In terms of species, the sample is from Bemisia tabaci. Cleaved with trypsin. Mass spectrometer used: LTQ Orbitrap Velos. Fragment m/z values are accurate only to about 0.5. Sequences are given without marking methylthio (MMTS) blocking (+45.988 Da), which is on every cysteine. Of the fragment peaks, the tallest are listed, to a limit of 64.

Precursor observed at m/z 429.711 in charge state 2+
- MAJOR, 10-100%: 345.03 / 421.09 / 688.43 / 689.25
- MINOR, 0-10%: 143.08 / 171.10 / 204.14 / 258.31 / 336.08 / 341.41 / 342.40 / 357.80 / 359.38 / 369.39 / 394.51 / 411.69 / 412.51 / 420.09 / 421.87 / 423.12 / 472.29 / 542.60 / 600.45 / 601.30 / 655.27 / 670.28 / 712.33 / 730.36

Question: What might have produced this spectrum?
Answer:
- AVSEMHGK | 99%

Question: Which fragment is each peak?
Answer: y6 = 688.43, y6^2+ = 345.03, y6 M+1 = 689.25, a2 = 143.08, b2 = 171.10, y3 = 341.41, y7^2+ = 394.51, y4 = 472.29, y5 = 601.30, b6 = 655.27, y6-18 = 670.28, b7 = 712.33, y2 = 204.14

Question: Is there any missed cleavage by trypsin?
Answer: Count: 0.

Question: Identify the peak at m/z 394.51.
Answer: For m/z 394.51, the assignment is y7^2+: the last 7 residues (VSEMHGK), charge 2+.